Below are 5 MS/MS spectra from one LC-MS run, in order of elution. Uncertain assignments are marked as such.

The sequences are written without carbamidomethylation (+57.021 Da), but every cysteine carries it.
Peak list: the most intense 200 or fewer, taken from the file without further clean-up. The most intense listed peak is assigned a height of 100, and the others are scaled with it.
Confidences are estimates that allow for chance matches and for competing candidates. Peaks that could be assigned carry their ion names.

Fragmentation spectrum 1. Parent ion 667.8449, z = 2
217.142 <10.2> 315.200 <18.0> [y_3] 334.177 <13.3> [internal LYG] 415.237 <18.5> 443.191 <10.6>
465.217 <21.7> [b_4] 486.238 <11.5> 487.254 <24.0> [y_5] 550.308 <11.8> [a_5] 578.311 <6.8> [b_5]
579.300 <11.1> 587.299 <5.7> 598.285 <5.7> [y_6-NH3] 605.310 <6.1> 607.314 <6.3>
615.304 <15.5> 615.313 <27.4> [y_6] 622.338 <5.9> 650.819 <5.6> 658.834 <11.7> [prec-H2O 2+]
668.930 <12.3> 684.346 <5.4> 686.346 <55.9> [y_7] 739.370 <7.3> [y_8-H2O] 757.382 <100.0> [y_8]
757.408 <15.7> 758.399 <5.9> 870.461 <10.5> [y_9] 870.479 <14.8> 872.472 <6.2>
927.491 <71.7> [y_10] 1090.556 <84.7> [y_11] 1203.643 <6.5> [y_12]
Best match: MLYGLAAQGDAPK
Posterior probability: 99%
Mods: none | Bond coverage: 9 of 12

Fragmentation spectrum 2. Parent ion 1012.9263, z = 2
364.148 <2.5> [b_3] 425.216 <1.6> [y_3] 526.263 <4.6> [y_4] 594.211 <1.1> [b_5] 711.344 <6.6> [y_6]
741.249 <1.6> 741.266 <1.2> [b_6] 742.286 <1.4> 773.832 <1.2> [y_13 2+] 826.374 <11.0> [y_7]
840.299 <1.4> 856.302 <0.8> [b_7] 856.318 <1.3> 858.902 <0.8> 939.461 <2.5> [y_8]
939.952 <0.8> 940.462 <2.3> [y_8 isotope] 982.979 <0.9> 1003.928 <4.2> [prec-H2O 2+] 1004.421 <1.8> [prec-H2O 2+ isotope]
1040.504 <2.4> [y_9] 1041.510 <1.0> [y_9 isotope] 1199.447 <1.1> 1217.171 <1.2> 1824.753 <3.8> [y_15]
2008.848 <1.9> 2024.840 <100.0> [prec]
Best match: AEYDDFDETIDGQTYSR
Posterior probability: 99%
Mods: none | Bond coverage: 12 of 16

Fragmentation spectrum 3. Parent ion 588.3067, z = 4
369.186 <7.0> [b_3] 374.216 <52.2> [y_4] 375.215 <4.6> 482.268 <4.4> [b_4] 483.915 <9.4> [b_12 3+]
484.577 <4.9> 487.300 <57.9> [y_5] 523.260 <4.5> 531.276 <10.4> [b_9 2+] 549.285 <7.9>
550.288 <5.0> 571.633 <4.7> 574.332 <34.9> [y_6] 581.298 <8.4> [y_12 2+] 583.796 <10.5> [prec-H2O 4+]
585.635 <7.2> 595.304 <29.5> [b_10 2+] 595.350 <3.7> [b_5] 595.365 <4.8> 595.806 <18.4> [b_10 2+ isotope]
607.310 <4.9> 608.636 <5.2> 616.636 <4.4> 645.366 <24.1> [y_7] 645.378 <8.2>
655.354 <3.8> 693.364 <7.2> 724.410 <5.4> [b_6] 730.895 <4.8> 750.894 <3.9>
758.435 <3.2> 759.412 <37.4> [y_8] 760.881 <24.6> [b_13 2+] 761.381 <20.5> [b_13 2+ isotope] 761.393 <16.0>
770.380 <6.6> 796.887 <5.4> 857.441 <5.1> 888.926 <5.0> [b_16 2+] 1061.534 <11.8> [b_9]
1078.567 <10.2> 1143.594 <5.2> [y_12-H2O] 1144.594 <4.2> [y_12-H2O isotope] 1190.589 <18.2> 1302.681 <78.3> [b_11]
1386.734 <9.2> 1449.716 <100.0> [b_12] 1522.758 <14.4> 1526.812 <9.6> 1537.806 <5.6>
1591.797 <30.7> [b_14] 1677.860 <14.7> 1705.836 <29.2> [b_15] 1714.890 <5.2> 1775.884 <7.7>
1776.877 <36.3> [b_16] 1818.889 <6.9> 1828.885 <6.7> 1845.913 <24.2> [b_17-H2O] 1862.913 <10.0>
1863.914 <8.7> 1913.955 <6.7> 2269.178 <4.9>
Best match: RPDILEAEHQLM(ox)AANASIGAAR
Posterior probability: 99%
Mods: oxidation on M12 | Bond coverage: 14 of 21

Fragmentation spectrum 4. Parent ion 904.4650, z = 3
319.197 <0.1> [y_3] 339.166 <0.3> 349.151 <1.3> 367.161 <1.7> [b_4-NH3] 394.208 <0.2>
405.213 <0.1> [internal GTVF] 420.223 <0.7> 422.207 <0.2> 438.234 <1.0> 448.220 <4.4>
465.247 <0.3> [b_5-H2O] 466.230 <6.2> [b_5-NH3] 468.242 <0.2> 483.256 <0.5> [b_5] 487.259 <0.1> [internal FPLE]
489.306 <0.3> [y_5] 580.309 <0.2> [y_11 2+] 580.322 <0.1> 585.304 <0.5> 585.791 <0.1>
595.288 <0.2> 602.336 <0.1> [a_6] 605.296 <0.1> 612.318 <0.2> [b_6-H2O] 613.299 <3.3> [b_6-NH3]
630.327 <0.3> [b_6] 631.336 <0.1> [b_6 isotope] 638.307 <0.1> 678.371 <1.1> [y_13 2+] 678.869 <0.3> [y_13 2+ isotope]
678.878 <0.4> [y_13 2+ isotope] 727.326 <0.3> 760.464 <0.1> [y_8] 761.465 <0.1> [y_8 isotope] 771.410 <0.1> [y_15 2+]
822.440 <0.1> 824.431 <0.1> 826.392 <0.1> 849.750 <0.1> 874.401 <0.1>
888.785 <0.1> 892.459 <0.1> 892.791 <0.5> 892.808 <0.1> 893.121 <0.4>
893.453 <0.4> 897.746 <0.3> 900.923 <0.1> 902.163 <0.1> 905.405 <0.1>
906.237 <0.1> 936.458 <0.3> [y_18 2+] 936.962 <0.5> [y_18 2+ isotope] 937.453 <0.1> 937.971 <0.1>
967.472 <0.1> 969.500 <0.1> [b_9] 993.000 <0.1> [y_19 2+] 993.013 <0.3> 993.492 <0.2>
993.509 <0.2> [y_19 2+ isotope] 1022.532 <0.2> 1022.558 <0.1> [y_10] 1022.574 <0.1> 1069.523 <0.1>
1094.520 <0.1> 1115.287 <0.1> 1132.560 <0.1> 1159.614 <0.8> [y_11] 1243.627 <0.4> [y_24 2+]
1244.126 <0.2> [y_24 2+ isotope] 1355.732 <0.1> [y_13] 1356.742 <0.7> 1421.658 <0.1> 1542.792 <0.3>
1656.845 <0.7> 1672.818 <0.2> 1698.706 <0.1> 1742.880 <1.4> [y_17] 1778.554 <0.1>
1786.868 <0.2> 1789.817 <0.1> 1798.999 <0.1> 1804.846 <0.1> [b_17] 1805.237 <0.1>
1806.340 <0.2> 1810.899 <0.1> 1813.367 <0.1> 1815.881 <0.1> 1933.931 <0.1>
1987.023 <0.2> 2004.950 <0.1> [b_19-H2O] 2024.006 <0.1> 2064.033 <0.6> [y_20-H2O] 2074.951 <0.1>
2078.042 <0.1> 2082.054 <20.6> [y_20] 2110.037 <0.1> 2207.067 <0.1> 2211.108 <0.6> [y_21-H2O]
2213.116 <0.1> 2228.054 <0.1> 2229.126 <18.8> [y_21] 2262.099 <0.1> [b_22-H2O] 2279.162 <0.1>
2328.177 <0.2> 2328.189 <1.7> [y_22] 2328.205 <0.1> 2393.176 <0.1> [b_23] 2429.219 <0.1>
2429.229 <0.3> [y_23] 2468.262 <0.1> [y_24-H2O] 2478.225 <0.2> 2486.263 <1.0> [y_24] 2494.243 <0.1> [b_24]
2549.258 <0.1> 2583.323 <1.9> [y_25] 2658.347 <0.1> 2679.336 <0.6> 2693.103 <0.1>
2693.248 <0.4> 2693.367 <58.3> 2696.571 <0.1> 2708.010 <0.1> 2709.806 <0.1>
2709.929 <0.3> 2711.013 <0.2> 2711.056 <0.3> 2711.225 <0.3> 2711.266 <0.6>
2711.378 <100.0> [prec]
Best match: QPGTVFPLESNGEPVHDFASLGLTAK
Posterior probability: 90%
Mods: none | Bond coverage: 18 of 25

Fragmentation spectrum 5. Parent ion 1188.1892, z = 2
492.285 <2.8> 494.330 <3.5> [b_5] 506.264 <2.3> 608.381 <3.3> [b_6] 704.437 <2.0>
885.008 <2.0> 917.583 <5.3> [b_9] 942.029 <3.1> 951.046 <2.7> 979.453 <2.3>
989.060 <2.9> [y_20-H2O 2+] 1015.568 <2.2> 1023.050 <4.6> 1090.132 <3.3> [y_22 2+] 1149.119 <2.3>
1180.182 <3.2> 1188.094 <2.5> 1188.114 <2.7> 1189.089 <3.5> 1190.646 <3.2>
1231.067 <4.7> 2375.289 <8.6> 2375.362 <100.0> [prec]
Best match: VPALLNPLVANATGSGINLTQLAK
Posterior probability: 60%
Other possibilities: another sequence or form 40%

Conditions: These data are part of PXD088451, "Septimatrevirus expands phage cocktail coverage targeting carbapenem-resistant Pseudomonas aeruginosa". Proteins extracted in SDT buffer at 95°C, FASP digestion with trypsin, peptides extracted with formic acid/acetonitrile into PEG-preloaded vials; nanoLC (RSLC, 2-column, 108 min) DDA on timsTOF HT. enzyme=trypsin. Acquisition was done on timsTOF HT.